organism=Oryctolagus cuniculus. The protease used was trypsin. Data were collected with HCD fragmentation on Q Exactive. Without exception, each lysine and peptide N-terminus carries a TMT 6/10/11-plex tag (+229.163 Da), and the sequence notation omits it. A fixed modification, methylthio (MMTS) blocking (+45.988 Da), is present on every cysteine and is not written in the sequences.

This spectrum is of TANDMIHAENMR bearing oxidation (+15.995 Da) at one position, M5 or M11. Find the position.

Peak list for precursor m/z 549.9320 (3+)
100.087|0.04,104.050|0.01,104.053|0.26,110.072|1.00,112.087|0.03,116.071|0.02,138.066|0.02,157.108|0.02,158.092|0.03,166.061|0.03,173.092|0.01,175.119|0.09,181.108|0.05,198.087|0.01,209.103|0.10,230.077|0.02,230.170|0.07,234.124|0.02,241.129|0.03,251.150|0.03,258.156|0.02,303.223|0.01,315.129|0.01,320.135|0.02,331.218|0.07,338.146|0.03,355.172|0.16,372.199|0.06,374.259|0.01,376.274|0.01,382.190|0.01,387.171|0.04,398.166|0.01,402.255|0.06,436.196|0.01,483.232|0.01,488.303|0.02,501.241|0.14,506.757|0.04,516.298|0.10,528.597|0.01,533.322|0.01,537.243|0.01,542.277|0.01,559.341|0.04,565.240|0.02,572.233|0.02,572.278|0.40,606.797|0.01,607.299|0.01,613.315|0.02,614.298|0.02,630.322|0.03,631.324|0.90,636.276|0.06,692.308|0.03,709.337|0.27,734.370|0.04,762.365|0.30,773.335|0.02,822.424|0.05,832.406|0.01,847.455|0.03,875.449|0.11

Modified at M11: TANDMIHAENM(ox)R. A modification at M11 accounts for y5 at 636.276, b5 at 762.365 and b6 at 875.449, whereas one at M5 does not.

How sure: very high
Annotation: y1 +R 175.119, y3 +NM(ox) 436.196, y4 +E 565.240, y5 +A 636.276, y6 +H 773.335, y6^2 387.171, b1 +T 331.218, b2 +A 402.255, b3 +N 516.298, b4 +D 631.324, b5 +M 762.365, b6 +I 875.449, b7^2 +H 506.757, b8^2 +A 542.277, b9^2 +E 606.797, y1-18 157.108, y1-17 158.092, y2-64 258.156, y3-64 372.199, y4-64 501.241, y5-64 572.278, y6-64 709.337, y6-64^2 355.172, y7-64 822.424, b4-18 613.315, b4-17 614.298, a1 303.223, a2 374.259, a3 488.303, a5 734.370, a6 847.455, parent-64^3 528.597, HA-28 internal 181.108, HA internal 209.103, ND internal 230.077, IH internal 251.150, AEN internal 315.129, HAE-18 internal 320.135, HAE internal 338.146, MIH internal 382.190, imm. M 104.053, imm. H 110.072, imm. R-17 112.087, whole tag 230.170, b9^2 13C 607.299